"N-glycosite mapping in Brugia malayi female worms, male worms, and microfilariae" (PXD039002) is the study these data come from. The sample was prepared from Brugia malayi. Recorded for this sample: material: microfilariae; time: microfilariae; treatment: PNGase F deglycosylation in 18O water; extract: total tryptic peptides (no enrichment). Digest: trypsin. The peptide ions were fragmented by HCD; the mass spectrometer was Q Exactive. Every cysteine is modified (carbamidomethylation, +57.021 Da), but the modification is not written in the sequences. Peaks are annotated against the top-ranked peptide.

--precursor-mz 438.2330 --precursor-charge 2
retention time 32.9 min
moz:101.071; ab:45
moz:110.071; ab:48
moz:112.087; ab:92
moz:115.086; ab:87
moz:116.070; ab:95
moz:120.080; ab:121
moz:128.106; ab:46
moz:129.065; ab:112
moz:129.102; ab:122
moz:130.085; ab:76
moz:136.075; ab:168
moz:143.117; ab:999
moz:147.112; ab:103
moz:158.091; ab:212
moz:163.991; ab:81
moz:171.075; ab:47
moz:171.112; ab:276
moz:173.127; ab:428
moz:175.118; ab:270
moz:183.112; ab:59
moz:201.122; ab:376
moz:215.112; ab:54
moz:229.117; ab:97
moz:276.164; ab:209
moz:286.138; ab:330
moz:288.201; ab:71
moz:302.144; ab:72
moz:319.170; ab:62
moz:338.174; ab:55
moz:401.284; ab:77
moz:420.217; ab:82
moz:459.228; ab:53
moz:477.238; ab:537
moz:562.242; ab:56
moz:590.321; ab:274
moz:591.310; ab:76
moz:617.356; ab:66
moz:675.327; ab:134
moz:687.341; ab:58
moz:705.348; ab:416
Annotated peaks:
175.12: y1 +R
319.17: y3 +SG
420.22: y4 +T
477.24: y5 +G
590.32: y6 +L
705.35: y7 +D
171.11: b2 +GI
286.14: b3 +D
158.09: y1-NH3
215.11: y2-NH3
302.14: y3-NH3
459.23: y5-H2O
687.34: y7-H2O
143.12: a2
201.12: internal ID-CO
229.12: internal ID
112.09: Imm-R-NH3
Proposed peptide: GIDLGTSGR
Match confidence: almost certain
Not ruled out: none
Elemental formula: C35H62N12O14; Monoisotopic mass: 874.4508 Da; Error: +0.7 ppm; Explained intensity: 64%; Backbone bonds with an ion: 6 of 8; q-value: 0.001; Stretches of unproven order: G1-I2, S7-G8